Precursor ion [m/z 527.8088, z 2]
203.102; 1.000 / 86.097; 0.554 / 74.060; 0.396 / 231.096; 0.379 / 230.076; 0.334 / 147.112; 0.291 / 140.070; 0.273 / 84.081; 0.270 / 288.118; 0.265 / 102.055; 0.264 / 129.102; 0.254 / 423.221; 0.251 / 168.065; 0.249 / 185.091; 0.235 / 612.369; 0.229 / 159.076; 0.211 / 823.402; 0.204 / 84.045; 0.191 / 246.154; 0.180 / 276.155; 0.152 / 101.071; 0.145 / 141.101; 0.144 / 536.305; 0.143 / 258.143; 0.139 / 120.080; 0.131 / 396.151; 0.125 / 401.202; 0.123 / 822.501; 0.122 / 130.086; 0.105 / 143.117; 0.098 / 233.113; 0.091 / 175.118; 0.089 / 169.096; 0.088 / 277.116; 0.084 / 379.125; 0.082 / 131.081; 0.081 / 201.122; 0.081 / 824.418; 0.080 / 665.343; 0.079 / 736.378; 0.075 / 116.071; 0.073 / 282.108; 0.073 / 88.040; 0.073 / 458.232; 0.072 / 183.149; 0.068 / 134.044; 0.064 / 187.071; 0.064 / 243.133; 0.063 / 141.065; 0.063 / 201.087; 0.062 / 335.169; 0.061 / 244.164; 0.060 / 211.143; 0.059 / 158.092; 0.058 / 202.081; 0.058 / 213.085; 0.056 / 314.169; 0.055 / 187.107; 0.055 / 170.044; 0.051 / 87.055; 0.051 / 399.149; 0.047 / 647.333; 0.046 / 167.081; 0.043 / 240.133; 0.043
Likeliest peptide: KALEVAPLVD - strong, 90%
PTMs: none | Elemental formula: C48H83N11O15 | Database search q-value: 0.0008 | Protein's organism: Nitrospira moscoviensis | Precursor neutral mass: 1053.603 Da | Order taken from the database: K1-A6, P7-L8
Peak labels: y1 134.044; y2 233.113; b6 612.369; b8 822.501; imm E-H2O 84.045; imm K-NH3 84.081; imm L/I 86.097; imm D 88.040; imm E 102.055

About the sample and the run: Sample species: Nitrospira moscoviensis. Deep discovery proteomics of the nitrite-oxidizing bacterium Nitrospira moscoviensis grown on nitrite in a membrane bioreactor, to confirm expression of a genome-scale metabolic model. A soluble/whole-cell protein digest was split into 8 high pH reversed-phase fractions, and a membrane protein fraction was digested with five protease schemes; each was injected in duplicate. The digest was prepared with trypsin. Measurements were performed with Q Exactive as the instrument.